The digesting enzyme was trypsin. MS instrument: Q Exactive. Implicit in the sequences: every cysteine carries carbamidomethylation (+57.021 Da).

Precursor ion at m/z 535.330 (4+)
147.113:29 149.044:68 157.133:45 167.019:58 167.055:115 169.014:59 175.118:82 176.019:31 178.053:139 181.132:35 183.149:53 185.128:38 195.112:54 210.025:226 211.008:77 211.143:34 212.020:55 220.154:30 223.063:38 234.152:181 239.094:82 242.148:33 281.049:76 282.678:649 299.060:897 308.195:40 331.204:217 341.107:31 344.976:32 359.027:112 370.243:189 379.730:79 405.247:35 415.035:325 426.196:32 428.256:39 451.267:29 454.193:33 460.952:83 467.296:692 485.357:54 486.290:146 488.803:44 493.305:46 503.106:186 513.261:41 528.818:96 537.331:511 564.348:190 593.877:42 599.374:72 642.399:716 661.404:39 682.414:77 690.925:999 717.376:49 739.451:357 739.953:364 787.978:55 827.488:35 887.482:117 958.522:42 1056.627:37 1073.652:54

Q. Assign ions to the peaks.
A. {"175.12": "y1 +R", "488.80": "y8²⁺", "1073.65": "y9 +P", "537.33": "y9²⁺", "593.88": "y10²⁺ +I", "642.40": "y11²⁺ +P", "690.93": "y12²⁺ +P", "460.95": "y12³⁺", "739.45": "y13²⁺ +P", "493.31": "y13³⁺", "787.98": "y14²⁺ +P", "370.24": "b3 +KQL", "467.30": "b4 +P", "234.15": "b4²⁺", "564.35": "b5 +P", "282.68": "b5²⁺", "661.40": "b6 +P", "331.20": "b6²⁺", "379.73": "b7²⁺ +P", "428.26": "b8²⁺ +P", "1056.63": "y9-NH3", "528.82": "y9-NH3²⁺", "682.41": "y12-NH3²⁺", "183.15": "int LP-CO", "195.11": "int PP", "211.14": "int LP", "242.15": "int QL", "308.20": "int LPP", "405.25": "int LPPP", "739.95": "y13²⁺ M+1"}

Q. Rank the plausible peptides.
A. KQLPPPPPPIPPPRPLIQR
Probability correct: 99%